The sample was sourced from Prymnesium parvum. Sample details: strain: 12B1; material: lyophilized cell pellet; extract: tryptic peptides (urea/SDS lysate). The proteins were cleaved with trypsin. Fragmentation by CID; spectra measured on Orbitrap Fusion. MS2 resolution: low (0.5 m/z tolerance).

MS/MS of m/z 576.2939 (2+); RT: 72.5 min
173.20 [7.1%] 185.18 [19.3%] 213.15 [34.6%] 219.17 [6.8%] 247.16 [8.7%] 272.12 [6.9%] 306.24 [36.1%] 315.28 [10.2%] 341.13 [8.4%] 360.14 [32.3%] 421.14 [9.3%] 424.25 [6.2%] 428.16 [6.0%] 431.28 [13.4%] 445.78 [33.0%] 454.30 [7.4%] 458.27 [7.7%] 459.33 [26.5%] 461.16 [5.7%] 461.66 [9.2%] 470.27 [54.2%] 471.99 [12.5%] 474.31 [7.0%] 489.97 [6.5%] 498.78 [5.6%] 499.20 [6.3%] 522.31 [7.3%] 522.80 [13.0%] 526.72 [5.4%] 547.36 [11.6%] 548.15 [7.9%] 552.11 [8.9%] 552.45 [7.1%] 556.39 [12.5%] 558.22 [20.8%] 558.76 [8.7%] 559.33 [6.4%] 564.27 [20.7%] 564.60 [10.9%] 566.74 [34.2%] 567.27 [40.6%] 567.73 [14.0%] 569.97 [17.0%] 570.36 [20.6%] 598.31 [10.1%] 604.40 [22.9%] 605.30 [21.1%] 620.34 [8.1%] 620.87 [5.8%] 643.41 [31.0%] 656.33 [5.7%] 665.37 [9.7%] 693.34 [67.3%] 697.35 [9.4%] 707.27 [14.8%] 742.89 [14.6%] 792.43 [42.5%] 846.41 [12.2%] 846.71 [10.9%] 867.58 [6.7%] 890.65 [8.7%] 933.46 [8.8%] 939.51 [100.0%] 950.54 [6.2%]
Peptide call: VLFVNGTDMR
Reliability: very high, 99%
Modified residues: none
Error: -6.3 ppm
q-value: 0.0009
Source protein: PDZ domain-containing protein (AB1Y20_016036, A0AB34K2R7)
Position in protein: 262-271
Protein's organism: Prymnesium parvum
Residues the ladder does not order: N5-G6, M9-R10
Ions assigned:
mz,ion
185.18,a2
213.15,b2
306.24,y2
360.14,b3
421.14,y3
431.28,a4
459.33,b4
470.27,y8^2
522.31,y4
526.72,y9^2
556.39,b5-17
567.27,parent-18^2
693.34,y6
792.43,y7
846.41,b8
939.51,y8